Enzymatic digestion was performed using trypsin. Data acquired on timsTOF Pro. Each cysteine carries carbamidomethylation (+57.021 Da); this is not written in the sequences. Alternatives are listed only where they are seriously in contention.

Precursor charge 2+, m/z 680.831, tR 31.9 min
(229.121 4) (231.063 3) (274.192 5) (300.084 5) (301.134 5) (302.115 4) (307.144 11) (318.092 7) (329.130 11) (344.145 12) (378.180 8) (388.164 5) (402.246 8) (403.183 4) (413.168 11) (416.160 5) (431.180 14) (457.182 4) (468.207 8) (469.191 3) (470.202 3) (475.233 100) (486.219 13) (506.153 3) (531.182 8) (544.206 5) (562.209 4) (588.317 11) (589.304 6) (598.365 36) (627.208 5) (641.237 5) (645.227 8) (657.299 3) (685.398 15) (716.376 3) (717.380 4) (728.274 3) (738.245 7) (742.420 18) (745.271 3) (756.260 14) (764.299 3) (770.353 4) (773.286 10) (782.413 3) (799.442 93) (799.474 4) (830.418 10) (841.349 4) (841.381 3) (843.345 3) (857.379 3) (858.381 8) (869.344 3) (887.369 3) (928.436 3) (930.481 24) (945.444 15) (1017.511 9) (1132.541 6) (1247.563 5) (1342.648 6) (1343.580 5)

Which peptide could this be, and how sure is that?
1. LDDSMGGSPVQVR, very strong, 99%

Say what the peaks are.
b2+ 229.121
int. DD 231.063
int. DDS-H2O 300.084
int. DDS 318.092
b3+ 344.145
y3+ 402.246
a4+ 403.183
b4-H2O+ 413.168
b4+ 431.180
b5-H2O+ 544.206
y5+ 598.365
y6+ 685.398
y7+ 742.420
y8-NH3+ 782.413
y8+ 799.442
y9+ 930.481
y10+ 1017.511
y11+ 1132.541
y12+ 1247.563

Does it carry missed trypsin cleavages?
No missed cleavages.

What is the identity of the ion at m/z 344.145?
m/z 344.145 is identified as b3+, representing the first 3 residues (LDD), charge 1+.